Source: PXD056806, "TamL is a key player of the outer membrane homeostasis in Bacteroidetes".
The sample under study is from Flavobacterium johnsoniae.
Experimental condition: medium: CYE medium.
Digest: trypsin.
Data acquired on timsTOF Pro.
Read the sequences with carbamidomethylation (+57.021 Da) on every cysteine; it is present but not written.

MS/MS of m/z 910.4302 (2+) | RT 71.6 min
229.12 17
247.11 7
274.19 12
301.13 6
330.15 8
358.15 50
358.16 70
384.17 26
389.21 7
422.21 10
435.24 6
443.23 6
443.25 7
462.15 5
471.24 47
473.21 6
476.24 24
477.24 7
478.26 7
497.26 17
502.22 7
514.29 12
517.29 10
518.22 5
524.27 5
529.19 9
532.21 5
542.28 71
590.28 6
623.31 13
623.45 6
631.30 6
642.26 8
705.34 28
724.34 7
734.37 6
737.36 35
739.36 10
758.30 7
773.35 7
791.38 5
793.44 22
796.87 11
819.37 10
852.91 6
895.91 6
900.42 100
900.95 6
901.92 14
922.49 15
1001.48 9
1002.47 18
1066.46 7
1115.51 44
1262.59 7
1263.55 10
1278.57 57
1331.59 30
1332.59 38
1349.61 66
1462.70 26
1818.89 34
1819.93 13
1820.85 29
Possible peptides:
* DLEIAYNTYNFSDVR | 0.99
Elemental formula: C81H118N20O28
Calculated monoisotopic mass: 1818.8424 Da
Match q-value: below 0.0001
Source protein: TonB-linked outer membrane protein, SusC/RagA family (SAMN05444388_11091, A0A1M5SQC9)
Taxon: Flavobacterium johnsoniae
Residues the ladder does not order: S12-D13, V14-R15
Peak labels: 229.12 (b_2), 274.19 (y_2), 358.16 (b_3), 443.25 (a_4), 471.24 (b_4), 476.24 (y_4), 477.24 (int(EIAY)), 524.27 (b_5-18), 542.28 (b_5), 623.31 (y_5), 705.34 (b_6), 737.36 (y_6), 852.91 (y_14^2), 900.42 (y_7), 901.92 (precursor-17^2), 1001.48 (y_8), 1066.46 (b_9-17), 1115.51 (y_9), 1278.57 (y_10), 1331.59 (y_11-18), 1332.59 (y_11-17), 1349.61 (y_11), 1462.70 (y_12)